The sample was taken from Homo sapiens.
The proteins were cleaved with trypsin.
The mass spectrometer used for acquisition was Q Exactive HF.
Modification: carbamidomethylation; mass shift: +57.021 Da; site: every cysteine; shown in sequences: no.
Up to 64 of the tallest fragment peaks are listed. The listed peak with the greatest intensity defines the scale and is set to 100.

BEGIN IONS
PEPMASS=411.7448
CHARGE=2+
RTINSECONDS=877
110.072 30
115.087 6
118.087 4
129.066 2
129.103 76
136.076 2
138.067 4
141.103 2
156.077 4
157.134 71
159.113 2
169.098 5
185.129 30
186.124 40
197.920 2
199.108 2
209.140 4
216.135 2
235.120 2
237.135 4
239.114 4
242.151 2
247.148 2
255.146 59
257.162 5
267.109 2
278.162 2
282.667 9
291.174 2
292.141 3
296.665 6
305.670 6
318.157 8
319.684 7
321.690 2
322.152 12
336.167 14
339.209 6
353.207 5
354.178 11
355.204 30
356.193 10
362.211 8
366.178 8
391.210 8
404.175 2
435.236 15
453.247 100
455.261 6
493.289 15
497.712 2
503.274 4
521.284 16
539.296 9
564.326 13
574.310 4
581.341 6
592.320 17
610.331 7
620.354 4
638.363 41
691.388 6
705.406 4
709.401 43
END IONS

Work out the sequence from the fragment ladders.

Precursor (2+) at m/z 411.7448: neutral mass 821.475 Da.

y-ion series, C-terminus onward, starting at 19.018 (water plus a proton):
y1 118.087: +99.069 = V
y2 255.146: +137.059 = H
y3 356.193: +101.047 = T
y4 453.247: +97.054 = P
y5 581.341: +128.094 = K
y6 638.363: +57.022 = G
y7 709.401: +71.038 = A
The whole peptide (MH+) lies 113.08 above the last y ion, matching L/I

In the b series, reading runs from the N-terminus and begins at a proton (1.007):
b2 185.129: +184.122 = a mass that would fit A + L/I
b3 242.151: +57.022 = G
b? 705.406: +463.255 = a gap that this step does not resolve
Interval from the last b ion to the full peptide (MH+ less H2O): 99.07 = V

The matched sequence, LAGKPTHV, has a theoretical mass of 821.476 Da. Caveat: nothing in these steps tells L from I.

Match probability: 0.99
Annotated peaks: 453.247 -> y4 | 157.134 -> a2 | 255.146 -> y2 | 709.401 -> y7 | 638.363 -> y6 | 186.124 -> internal GK | 185.129 -> b2 | 110.072 -> imm. H | 355.204 -> y7 2+ | 435.236 -> y4-H2O | 336.167 -> internal PTH | 356.193 -> y3 | 318.157 -> internal PTH-H2O | 319.684 -> y6 2+ | 691.388 -> y7-H2O | 581.341 -> y5 | 257.162 -> internal AGK | 353.207 -> b7 2+ | 118.087 -> y1 | 705.406 -> b7 | 237.135 -> y2-H2O | 620.354 -> y6-H2O | 239.114 -> internal TH | 242.151 -> b3 | 291.174 -> y5 2+ | 199.108 -> internal PT | 129.066 -> internal AG